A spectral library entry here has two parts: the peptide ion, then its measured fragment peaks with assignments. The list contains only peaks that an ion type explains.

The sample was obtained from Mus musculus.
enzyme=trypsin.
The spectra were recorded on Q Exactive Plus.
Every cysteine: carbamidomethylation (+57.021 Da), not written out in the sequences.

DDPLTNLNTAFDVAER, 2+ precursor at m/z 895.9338
  175.119 : 0.44 <y1>
  183.149 : 0.57 <PL-CO internal>
  200.139 : 0.06 <NL-CO internal>
  211.144 : 0.50 <PL internal>
  213.087 : 0.06 <DP internal>
  215.138 : 0.08 <LT internal>
  216.098 : 0.06 <TN internal>
  228.135 : 0.05 <NL internal>
  294.181 : 0.26 <PLT-H2O internal>
  304.161 : 0.08 <y2>
  310.103 : 0.06 <b3-H2O>
  312.192 : 0.33 <PLT internal>
  328.114 : 0.61 <b3>
  375.198 : 0.32 <y3>
  413.202 : 0.07 <a4>
  426.235 : 0.18 <PLTN internal>
  441.201 : 0.11 <b4>
  474.267 : 0.46 <y4>
  524.234 : 0.11 <b5-H2O>
  539.323 : 0.07 <PLTNL internal>
  542.246 : 0.21 <b5>
  589.293 : 0.24 <y5>
  638.280 : 0.09 <b6-H2O>
  736.366 : 0.33 <y6>
  769.376 : 0.08 <b7>
  807.402 : 0.49 <y7>
  908.453 : 0.51 <y8>
  1005.468 : 0.08 <y9-NH3>
  1022.491 : 1.00 <y9>
  1135.575 : 0.57 <y10>
  1232.594 : 0.09 <y11-NH3>
  1249.619 : 0.91 <y11>
  1350.672 : 0.71 <y12>
Reliability: 0.99